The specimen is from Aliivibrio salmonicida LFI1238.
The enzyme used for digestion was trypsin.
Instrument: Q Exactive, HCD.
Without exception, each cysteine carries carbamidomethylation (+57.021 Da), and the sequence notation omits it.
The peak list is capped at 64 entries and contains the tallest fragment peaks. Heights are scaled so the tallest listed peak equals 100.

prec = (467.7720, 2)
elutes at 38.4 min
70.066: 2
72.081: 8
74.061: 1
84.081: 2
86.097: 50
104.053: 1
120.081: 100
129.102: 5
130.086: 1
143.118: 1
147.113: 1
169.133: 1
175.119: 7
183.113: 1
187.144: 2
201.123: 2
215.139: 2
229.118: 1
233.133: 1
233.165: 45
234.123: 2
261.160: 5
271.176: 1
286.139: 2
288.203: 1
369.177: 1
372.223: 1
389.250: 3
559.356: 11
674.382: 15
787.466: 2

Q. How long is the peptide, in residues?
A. It contains 8 residues.

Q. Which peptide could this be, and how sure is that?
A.
  FLDGLTIR	0.99

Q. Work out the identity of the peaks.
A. 74.061 -> imm(T); 86.097 -> imm(L/I); 120.081 -> imm(F); 175.119 -> y1; 187.144 -> internal LT-CO; 201.123 -> internal LD-CO; 215.139 -> internal LT; 229.118 -> internal LD; 233.165 -> a2; 261.160 -> b2; 271.176 -> y2-NH3; 286.139 -> internal LDG; 288.203 -> y2; 372.223 -> y3-NH3; 389.250 -> y3; 559.356 -> y5; 674.382 -> y6; 787.466 -> y7

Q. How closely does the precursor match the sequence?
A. The theoretical value, m/z 467.7715, yields a relative error of +1.2 ppm.